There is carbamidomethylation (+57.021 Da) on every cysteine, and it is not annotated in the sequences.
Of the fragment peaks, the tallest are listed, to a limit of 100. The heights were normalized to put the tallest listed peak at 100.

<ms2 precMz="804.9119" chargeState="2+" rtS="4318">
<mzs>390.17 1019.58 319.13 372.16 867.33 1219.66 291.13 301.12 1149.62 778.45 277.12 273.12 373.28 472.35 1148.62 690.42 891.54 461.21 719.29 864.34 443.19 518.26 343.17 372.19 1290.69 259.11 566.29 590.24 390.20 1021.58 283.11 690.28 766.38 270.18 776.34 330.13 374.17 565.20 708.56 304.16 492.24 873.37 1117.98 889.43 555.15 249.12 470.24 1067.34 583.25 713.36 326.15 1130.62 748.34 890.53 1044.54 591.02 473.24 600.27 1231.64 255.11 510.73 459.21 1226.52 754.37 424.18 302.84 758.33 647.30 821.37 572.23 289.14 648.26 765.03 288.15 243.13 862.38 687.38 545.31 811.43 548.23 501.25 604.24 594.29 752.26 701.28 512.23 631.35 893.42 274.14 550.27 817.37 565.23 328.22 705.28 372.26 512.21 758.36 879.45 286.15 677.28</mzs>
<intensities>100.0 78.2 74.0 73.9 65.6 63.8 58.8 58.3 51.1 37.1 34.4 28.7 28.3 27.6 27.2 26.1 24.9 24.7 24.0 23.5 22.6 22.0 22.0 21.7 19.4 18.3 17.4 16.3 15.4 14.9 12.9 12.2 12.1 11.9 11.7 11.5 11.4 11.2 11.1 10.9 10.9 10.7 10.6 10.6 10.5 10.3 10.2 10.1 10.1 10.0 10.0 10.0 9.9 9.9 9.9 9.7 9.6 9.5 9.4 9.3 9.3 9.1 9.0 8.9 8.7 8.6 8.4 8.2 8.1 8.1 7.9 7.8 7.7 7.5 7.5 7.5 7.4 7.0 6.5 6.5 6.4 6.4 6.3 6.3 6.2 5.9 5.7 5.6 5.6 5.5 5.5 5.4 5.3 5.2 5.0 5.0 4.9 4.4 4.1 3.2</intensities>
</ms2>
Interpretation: (ac)-EFAAEEISSMVLIK, 85%
Mods: acetylation on the N-terminus | Calculated mass: 1607.8117 Da | Mass error: -1.5 ppm | Bonds covered: 8 of 13 | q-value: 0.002
Explained peaks: internal ISS = 288.15 | a2 = 291.13 | b2-18 = 301.12 | b2 = 319.13 | internal AEE = 330.13 | b3-18 = 372.16 | y3 = 373.28 | b3 = 390.17 | b4-18 = 443.19 | internal EEIS = 459.21 | b4 = 461.21 | y4 = 472.35 | y10-17(2+) = 566.29 | b5-18 = 572.23 | b5 = 590.24 | y6 = 690.42 | b6-18 = 701.28 | b6 = 719.29 | y8 = 890.53 | y9 = 1019.58 | y10-18 = 1130.62 | y10 = 1148.62 | y11 = 1219.66 | y12 = 1290.69

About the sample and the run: The sample material stems from Arabidopsis thaliana. The sample: extract: IgG bead affinity purification, in-gel tryptic digest. Enzymatic digestion was performed using trypsin. The peptides were measured on maXis.